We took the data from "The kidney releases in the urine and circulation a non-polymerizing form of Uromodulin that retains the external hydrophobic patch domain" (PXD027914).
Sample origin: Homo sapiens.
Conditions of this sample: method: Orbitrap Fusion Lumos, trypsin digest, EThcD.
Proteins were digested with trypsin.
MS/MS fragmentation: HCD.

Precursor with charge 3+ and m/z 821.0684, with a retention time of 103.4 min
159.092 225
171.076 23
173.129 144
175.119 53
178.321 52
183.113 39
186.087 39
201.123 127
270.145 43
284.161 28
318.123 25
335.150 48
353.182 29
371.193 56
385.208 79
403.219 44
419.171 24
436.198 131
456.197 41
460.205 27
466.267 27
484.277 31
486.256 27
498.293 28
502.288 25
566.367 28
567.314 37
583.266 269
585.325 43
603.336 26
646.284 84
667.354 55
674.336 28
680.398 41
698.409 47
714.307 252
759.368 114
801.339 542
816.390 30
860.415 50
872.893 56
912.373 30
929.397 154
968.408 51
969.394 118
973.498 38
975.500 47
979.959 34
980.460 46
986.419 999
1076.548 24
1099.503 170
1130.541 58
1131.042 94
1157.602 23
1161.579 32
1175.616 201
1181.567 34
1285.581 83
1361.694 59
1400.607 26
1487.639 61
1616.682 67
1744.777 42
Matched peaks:
ion	m/z
imm W	159.092
a2	173.129
y1	175.119
b2-H2O	183.113
int GQ	186.087
b2	201.123
b3-H2O	270.145
y2-NH3	318.123
y2	335.150
b4-H2O	371.193
int TSTL	403.219
y3-NH3	419.171
y3	436.198
y7-H2O++	456.197
int KESD	460.205
b5-H2O	484.277
b5	502.288
y4	583.266
b6-H2O	585.325
b6	603.336
b7-H2O	698.409
y5	714.307
y6	801.339
y14++	872.893
y7-NH3	912.373
y7	929.397
y8-H2O	968.408
y8-NH3	969.394
y16++	979.959
y16++ M+1	980.460
y8	986.419
y9	1099.503
y19++	1130.541
y19++ M+1	1131.042
b11-H2O	1157.602
b11	1175.616
y10	1285.581
b12	1361.694
y11	1400.607
y12	1487.639
y13	1616.682
y14	1744.777
Putative IDs: {"VTSTLTIKESDWLGQSMFTC(cam)R as its M+1 isotope": "90%"}
Formula: C106H170N28O35S2; Theoretical neutral mass: 2459.1825 Da; Explained intensity: 83%; Measured neutral mass: 2460.183 Da (M+1 peak)